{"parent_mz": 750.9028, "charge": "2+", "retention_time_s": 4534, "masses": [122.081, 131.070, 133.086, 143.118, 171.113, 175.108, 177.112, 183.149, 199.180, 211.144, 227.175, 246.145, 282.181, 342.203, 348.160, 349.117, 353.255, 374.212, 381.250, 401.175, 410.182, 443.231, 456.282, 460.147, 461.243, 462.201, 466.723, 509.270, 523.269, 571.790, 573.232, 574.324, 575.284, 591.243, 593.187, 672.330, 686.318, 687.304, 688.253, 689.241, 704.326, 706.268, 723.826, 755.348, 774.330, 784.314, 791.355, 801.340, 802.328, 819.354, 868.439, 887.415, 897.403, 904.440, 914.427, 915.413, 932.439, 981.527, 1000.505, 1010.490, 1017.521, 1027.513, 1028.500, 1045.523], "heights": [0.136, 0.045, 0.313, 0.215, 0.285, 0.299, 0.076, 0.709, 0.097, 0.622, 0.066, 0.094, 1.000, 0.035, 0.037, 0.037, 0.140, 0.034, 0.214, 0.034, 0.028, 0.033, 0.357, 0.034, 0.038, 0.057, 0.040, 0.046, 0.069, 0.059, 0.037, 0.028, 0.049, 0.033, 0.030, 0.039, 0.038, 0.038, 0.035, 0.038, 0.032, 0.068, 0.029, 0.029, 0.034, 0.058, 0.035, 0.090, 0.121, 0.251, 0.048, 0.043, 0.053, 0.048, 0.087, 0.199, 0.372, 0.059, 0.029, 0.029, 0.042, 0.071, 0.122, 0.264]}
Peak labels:
175.11	y2 +VG
246.15	y3 +A
456.28	y5 +PI
227.18	b2 +LL
342.20	b3 +D
819.35	b7
932.44	b8 +L
1045.52	b9 +I
801.34	b7-18
802.33	b7-17
868.44	b8-64
914.43	b8-18
915.41	b8-17
981.53	b9-64
1027.51	b9-18
1028.50	b9-17
199.18	a2
791.36	a7
904.44	a8
282.18	int PIA
348.16	int SM(ox)L
349.12	int NSM(ox)
374.21	int M(ox)LI
381.25	int PIAV
461.24	int SM(ox)LI
462.20	int NSM(ox)L
Proposed peptide: LLDENSM(ox)LIPIAVG
Assignment confidence: 99%
Runners-up: n/a
PTMs: oxidation on M7 | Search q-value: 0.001 | Source protein: Lysosome-associated membrane glycoprotein 1 (LAMP1, P11279) | Observed mass: 1499.791 Da | Stretches of unproven order: E4-M7, P10-I11, V13-G14

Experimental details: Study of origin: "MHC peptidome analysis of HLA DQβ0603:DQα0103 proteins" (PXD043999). Biological source: Homo sapiens. Experimental condition: material: EBV-transformed B cell line, HLA-DQ peptidome. The experiment did not involve protease digestion of the sample. Acquired on Q Exactive with HCD.